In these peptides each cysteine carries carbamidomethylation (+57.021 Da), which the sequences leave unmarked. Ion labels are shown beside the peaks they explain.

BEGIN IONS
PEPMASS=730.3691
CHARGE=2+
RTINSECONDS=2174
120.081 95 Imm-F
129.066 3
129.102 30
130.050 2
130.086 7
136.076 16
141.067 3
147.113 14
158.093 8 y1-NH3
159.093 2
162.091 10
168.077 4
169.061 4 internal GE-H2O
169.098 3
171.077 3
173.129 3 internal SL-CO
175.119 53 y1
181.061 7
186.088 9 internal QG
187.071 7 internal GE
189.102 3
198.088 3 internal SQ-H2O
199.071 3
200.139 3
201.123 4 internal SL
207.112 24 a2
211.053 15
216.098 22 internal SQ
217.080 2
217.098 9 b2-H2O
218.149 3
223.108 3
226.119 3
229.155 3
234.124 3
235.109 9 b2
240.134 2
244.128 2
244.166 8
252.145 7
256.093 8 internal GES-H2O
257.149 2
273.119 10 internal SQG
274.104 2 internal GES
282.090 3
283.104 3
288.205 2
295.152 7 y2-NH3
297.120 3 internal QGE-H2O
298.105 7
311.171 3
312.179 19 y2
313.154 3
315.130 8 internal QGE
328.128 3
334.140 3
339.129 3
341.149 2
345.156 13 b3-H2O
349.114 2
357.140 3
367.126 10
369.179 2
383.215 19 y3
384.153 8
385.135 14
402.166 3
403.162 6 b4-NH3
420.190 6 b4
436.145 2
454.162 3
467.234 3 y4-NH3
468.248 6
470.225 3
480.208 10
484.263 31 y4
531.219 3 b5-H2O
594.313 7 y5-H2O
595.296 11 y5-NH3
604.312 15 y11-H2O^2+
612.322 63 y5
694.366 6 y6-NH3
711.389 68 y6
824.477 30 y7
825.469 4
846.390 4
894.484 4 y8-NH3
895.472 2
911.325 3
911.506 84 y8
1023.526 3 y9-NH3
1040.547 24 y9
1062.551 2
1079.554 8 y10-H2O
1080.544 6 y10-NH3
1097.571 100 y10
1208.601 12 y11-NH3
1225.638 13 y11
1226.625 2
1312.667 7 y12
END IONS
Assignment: FSQGESLVQTAHR
Reliability: 0.99
Modifications: none
Chemical formula: C62H98N20O21
Precursor mass error: +1.4 ppm
Bond coverage: 12 of 12
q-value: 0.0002
From protein: Phosphoglycerate mutase family protein (TDE_2605, Q73JH0)
Organism: Treponema denticola
Measured neutral mass: 1458.724 Da
Order not fixed by the main ion series: none

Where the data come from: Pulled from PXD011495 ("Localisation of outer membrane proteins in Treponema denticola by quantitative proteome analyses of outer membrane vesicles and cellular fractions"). Organism(s): Treponema denticola ATCC 35405. Sample details: strain: ATCC 35405. Digestion was done with trypsin. Data were collected on Q Exactive.